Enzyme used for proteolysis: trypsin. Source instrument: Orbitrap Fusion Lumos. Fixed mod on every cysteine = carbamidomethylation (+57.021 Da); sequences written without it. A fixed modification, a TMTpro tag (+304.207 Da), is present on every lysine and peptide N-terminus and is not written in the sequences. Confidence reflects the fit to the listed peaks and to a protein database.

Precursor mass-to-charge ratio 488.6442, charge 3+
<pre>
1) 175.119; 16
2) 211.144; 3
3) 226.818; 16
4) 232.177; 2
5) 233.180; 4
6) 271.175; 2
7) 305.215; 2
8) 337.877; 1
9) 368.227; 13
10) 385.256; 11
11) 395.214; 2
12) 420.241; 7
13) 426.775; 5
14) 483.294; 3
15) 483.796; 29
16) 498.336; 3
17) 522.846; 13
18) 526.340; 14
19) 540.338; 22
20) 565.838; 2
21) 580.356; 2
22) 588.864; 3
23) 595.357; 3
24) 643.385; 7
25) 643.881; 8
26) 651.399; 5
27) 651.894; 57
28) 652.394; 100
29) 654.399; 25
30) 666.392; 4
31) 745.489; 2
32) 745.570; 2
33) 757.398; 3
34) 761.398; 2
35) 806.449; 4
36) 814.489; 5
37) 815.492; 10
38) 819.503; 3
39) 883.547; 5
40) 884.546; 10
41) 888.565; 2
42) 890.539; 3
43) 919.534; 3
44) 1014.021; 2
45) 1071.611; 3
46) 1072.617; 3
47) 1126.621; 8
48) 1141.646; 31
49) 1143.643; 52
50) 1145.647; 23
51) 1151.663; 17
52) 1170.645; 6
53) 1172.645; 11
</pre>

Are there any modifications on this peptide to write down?
No, none to report.

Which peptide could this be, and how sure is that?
{"DKNIPIR": "99%"}

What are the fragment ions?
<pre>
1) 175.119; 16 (y1)
2) 211.144; 3 (none)
3) 226.818; 16 (none)
4) 232.177; 2 (none)
5) 233.180; 4 (none)
6) 271.175; 2 (y2-NH3)
7) 305.215; 2 (cleaved tag)
8) 337.877; 1 (none)
9) 368.227; 13 (y3-NH3)
10) 385.256; 11 (y3)
11) 395.214; 2 (none)
12) 420.241; 7 (b1)
13) 426.775; 5 (b2^2+)
14) 483.294; 3 (none)
15) 483.796; 29 (b3^2+)
16) 498.336; 3 (y4)
17) 522.846; 13 (y6^2+)
18) 526.340; 14 (none)
19) 540.338; 22 (b4^2+)
20) 565.838; 2 (none)
21) 580.356; 2 (b5-NH3^2+)
22) 588.864; 3 (b5^2+)
23) 595.357; 3 (y5-NH3)
24) 643.385; 7 (none)
25) 643.881; 8 (none)
26) 651.399; 5 (none)
27) 651.894; 57 (none)
28) 652.394; 100 (none)
29) 654.399; 25 (none)
30) 666.392; 4 (none)
31) 745.489; 2 (none)
32) 745.570; 2 (none)
33) 757.398; 3 (none)
34) 761.398; 2 (none)
35) 806.449; 4 (none)
36) 814.489; 5 (none)
37) 815.492; 10 (none)
38) 819.503; 3 (none)
39) 883.547; 5 (none)
40) 884.546; 10 (none)
41) 888.565; 2 (none)
42) 890.539; 3 (none)
43) 919.534; 3 (none)
44) 1014.021; 2 (none)
45) 1071.611; 3 (none)
46) 1072.617; 3 (none)
47) 1126.621; 8 (none)
48) 1141.646; 31 (none)
49) 1143.643; 52 (none)
50) 1145.647; 23 (none)
51) 1151.663; 17 (none)
52) 1170.645; 6 (none)
53) 1172.645; 11 (none)
</pre>

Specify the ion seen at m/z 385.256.
m/z 385.256 is due to y3, that is, the last 3 residues (PIR), charge 1+.